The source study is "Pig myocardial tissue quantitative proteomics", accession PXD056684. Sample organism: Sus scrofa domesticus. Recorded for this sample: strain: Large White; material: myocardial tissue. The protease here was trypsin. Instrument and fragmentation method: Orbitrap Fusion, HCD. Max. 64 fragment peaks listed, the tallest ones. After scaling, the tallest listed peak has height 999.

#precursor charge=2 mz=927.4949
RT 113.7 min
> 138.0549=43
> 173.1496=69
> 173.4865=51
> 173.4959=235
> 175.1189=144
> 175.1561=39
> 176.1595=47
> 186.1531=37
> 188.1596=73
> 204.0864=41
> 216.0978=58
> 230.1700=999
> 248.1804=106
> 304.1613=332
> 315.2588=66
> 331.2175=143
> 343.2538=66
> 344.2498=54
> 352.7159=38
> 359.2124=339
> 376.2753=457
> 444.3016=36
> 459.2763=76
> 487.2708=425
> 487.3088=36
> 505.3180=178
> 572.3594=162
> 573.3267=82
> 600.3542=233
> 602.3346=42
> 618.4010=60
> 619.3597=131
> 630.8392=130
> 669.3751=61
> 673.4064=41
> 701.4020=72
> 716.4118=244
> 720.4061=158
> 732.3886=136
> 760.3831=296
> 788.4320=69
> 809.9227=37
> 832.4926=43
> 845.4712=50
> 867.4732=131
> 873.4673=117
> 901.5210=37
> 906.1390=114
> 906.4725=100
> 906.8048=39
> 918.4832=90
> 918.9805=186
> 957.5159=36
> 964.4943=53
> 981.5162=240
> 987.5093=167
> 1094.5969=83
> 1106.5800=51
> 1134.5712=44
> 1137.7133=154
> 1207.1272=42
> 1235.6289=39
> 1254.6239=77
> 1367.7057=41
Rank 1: (tmt)-EQLC(cam)INFTNEK(tmt)
Confidence: 50%
Could also be: (tmt)-EQIC(cam)INFTNEK(tmt) (50%)
Leucine and isoleucine cannot be told apart here.
Assigned peaks, taking the likeliest candidate: 216.0978 = internal TN, 230.1700 = cleaved tag, 331.2175 = a1, 359.2124 = b1, 376.2753 = y1, 459.2763 = a2, 487.2708 = b2, 487.3088 = y2-H2O, 505.3180 = y2, 572.3594 = a3, 600.3542 = b3, 602.3346 = y3-NH3, 619.3597 = y3, 720.4061 = y4, 732.3886 = a4, 760.3831 = b4, 845.4712 = a5, 867.4732 = y5, 873.4673 = b5, 918.4832 = prec-H2O++, 918.9805 = prec-NH3++, 964.4943 = y6-NH3, 981.5162 = y6, 987.5093 = b6, 1094.5969 = y7, 1106.5800 = a7, 1134.5712 = b7, 1235.6289 = b8, 1254.6239 = y8, 1367.7057 = y9